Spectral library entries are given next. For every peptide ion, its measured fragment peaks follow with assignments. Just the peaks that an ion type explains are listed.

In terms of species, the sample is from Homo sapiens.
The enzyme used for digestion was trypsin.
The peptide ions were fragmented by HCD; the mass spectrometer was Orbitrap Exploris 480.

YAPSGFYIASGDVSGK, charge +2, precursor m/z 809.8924
129.102 4 y(1)-H2O
136.076 8 immonium Y
147.113 3 y(1)
157.097 4 int(PS-CO)
185.092 11 int(PS)
204.134 5 y(2)
207.113 18 a(2)
224.103 3 int(PSG-H2O)
235.108 7 b(2)
242.114 7 int(PSG)
291.166 9 y(3)
389.182 10 int(PSGF)
390.234 6 y(4)
552.245 11 int(PSGFY)
562.283 5 y(6)
595.291 3 a(6)
623.282 5 b(6)
649.316 18 y(7)
665.329 9 int(PSGFYI)
683.837 5 y(14)-H2O 2+
692.840 100 y(14) 2+
720.353 32 y(8)
728.359 12 y(15) 2+
833.436 27 y(9)
899.429 3 b(8)
996.499 30 y(10)
1143.568 7 y(11)
Confidence in the match: 0.99

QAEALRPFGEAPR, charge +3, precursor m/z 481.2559
120.081 20 immonium F
343.210 16 y(3)
465.251 31 y(8) 2+
475.253 100 precursor-H2O 3+
521.794 33 y(9) 2+
557.312 35 y(10) 2+
621.832 23 y(11) 2+
657.351 29 y(12) 2+
Confidence in the match: 0.99